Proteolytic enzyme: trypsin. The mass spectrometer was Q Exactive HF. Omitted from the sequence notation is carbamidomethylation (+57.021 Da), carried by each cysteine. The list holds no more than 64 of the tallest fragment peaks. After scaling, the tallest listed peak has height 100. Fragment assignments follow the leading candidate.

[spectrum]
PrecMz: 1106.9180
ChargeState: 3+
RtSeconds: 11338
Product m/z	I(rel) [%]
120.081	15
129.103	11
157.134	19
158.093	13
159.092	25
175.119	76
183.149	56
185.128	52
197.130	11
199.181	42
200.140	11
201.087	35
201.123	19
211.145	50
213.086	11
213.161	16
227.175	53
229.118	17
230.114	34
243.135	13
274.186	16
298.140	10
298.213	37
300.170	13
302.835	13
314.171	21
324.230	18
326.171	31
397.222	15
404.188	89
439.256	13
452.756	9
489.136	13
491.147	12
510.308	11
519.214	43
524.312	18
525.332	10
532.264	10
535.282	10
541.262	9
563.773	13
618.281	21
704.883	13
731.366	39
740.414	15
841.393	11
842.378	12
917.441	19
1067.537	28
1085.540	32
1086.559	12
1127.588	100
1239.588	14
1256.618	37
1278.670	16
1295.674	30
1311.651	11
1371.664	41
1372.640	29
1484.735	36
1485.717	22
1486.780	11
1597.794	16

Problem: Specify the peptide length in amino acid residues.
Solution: The peptide is 29 residues long.

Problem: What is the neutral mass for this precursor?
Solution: A neutral mass of 3317.732 Da follows from (m/z − 1.00728) × 3.

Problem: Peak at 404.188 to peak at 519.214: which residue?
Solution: The separation is 115.026, consistent with aspartate (D) at residue mass 115.027.

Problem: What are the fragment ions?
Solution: y1 +R = 175.12 | y3 +ND = 404.19 | y4 +D = 519.21 | y5 +V = 618.28 | y6 +L = 731.37 | y7 +W = 917.44 | y9 +PL = 1127.59 | y10 +E = 1256.62 | y11 +D = 1371.66 | y12 +L = 1484.74 | y13 +I = 1597.79 | b2 +IA = 185.13 | b3 +L = 298.21 | b5 +LN = 525.33 | b10 = 1085.54 | b12 +PL = 1295.67 | y1-NH3 = 158.09 | y10-NH3 = 1239.59 | b10-H2O = 1067.54 | b12-NH3 = 1278.67 | a2 = 157.13 | int(PL-CO) = 183.15 | int(LL-CO) = 199.18 | int(AE) = 201.09 | int(LD-CO) = 201.12 | int(PL) = 211.15 | int(LV) = 213.16 | int(LL) = 227.18 | int(LD) = 229.12 | int(EL) = 243.14 | int(LW) = 300.17 | int(LAE) = 314.17 | int(PLL) = 324.23 | int(PLW) = 397.22 | int(PLWL) = 510.31 | immonium W = 159.09

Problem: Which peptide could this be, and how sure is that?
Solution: IALLNNTDETPLLAELILDEPLWLVDNDR (secure)

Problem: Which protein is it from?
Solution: Selenocysteine-specific elongation factor (selB, B4F0R9, Proteus mirabilis), residues 300 to 328.

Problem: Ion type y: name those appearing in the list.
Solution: y1, y3, y4, y5, y6, y7, y9, y10, y11, y12 and y13.

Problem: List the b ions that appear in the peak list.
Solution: b2, b3, b5, b10 and b12.